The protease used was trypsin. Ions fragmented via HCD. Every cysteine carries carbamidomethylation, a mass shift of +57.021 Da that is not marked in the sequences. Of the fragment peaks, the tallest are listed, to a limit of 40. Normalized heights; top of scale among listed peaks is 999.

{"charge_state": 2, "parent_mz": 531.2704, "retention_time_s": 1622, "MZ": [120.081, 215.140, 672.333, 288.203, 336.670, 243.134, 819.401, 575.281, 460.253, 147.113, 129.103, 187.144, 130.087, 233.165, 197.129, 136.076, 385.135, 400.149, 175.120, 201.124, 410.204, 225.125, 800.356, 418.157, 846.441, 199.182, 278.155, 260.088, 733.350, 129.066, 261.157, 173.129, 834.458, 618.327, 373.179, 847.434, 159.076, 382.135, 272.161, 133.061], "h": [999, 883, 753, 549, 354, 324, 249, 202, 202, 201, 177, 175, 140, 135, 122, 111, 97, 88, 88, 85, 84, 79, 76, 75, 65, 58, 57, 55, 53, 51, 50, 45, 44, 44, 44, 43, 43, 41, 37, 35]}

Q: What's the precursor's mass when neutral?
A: With 1.00728 as the proton mass, (m/z − 1.00728) × 2 = 1060.526 Da.

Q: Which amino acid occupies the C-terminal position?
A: R (arginine).

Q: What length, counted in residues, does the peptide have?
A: A total of 9 residues.

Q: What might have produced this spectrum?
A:
1. EIFPDGDIR, confident

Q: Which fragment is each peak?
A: 120.081 -> imm F; 175.120 -> y1; 215.140 -> a2; 225.125 -> b2-H2O; 243.134 -> b2; 288.203 -> y2; 336.670 -> y6++; 385.135 -> PDGD internal; 410.204 -> y7++; 460.253 -> y4; 575.281 -> y5; 672.333 -> y6; 819.401 -> y7

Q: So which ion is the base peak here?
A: The signal at m/z 120.081 corresponds to imm F, namely the immonium ion of phenylalanine.